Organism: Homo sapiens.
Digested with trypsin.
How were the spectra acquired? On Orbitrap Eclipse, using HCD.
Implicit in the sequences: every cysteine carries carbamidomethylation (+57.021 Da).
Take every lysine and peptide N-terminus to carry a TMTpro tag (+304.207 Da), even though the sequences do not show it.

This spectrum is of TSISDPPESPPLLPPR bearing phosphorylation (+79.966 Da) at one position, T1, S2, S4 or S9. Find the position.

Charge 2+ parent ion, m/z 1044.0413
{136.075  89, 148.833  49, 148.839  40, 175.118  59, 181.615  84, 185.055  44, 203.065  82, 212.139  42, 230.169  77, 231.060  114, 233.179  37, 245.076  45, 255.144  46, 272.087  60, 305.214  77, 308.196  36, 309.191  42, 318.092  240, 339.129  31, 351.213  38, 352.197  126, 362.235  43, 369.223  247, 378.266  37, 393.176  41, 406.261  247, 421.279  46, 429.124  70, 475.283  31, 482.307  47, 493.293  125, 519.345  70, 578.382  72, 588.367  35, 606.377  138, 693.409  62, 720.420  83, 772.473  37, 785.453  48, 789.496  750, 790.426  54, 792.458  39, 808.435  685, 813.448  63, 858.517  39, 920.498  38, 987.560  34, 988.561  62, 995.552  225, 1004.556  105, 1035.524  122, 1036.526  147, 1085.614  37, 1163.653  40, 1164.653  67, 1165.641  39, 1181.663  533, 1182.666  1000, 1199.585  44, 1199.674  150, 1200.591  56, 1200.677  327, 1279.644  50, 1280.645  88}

The site is S9, that is, TSISDPPES(ph)PPLLPPR. Ion evidence (b4 at 693.409, b5 at 808.435 and y11 at 1279.644) fits S9, not S4. Evidence: b2 at 493.293, b3 at 606.377 and b5 at 808.435. Fits S9. Does not fit S2. Agreement with b1 at 406.261, b3 at 606.377 and b5 at 808.435 is found for S9 but not for T1.

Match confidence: 0.99
Assignments:
- 175.118: y1
- 369.223: y3
- 482.307: y4
- 789.496: y7
- 1279.644: y11
- 406.261: b1
- 493.293: b2
- 606.377: b3
- 693.409: b4
- 808.435: b5
- 255.144: y2-NH3
- 351.213: y3-H2O
- 352.197: y3-NH3
- 772.473: y7-NH3
- 858.517: y8-H3PO4
- 987.560: y9-H3PO4
- 1181.663: y11-H3PO4
- 475.283: b2-H2O
- 588.367: b3-H2O
- 790.426: b5-H2O
- 378.266: a1
- 578.382: a3
- 1035.524: precursor-NH3++
- 185.055: int SD-H2O
- 203.065: int SD
- 308.196: int PPL
- 421.279: int PPLL
- 305.214: cleaved tag